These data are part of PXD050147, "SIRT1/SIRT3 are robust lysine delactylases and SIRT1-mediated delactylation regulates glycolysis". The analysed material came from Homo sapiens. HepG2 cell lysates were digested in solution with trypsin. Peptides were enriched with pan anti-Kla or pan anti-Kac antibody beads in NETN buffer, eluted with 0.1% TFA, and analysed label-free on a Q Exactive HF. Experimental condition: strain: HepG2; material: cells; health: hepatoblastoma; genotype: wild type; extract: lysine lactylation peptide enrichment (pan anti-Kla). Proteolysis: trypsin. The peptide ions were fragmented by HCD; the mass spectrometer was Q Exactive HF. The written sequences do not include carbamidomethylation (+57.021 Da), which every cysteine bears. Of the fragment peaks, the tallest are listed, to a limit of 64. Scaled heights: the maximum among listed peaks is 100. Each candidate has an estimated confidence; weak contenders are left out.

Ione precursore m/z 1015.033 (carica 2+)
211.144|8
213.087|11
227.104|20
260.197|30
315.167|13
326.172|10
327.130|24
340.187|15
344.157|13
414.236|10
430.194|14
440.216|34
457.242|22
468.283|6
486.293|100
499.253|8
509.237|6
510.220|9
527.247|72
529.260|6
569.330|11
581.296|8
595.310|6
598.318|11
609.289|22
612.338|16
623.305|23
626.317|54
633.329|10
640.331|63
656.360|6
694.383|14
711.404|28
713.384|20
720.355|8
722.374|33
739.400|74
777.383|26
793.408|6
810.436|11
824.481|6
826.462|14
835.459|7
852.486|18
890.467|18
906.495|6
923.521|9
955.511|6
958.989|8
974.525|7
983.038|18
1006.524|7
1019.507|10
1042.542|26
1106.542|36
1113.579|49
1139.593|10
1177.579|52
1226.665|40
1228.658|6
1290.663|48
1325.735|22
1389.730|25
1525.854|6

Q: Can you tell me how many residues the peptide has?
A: 18 amino acid residues.

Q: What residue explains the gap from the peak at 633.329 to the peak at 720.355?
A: The match is serine (S): gap 87.026, residue mass 87.032.

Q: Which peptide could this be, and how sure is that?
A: LPDNK[+72.0211]VIASELGSM[+15.9949]PELK
Est. probability: 90%

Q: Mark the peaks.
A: 211.144: b2 | 213.087: int(PD) | 227.104: int(PE) | 260.197: y2 | 315.167: int(NK[+72.0211]) | 326.172: b3 | 327.130: int(PDN) | 340.187: int(PEL) | 414.236: int(NK[+72.0211]V) | 430.194: int(DNK[+72.0211]) | 440.216: b4 | 468.283: y4-H2O | 486.293: y4 | 527.247: int(PDNK[+72.0211]) | 529.260: int(DNK[+72.0211]V) | 569.330: y5-CH4SO | 612.338: a5 | 623.305: b5-NH3 | 626.317: int(PDNK[+72.0211]V) | 633.329: y5 | 640.331: b5 | 656.360: y6-CH4SO | 711.404: a6 | 713.384: y7-CH4SO | 720.355: y6 | 722.374: b6-NH3 | 739.400: b6 | 777.383: y7 | 826.462: y8-CH4SO | 835.459: b7-NH3 | 852.486: b7 | 890.467: y8 | 906.495: b8-NH3 | 923.521: b8 | 955.511: y9-CH4SO | 983.038: p-CH4SO 2+ | 1006.524: p-NH3 2+ | 1019.507: y9 | 1042.542: y10-CH4SO | 1106.542: y10 | 1113.579: y11-CH4SO | 1139.593: b10 | 1177.579: y11 | 1226.665: y12-CH4SO | 1290.663: y12 | 1325.735: y13-CH4SO | 1389.730: y13 | 1525.854: y14-CH4SO

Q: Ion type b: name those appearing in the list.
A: b2, b3, b4, b5, b6, b7, b8 and b10.

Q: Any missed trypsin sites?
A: None.

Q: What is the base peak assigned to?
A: It is y4 at m/z 486.293: the last 4 residues (PELK), charge 1+.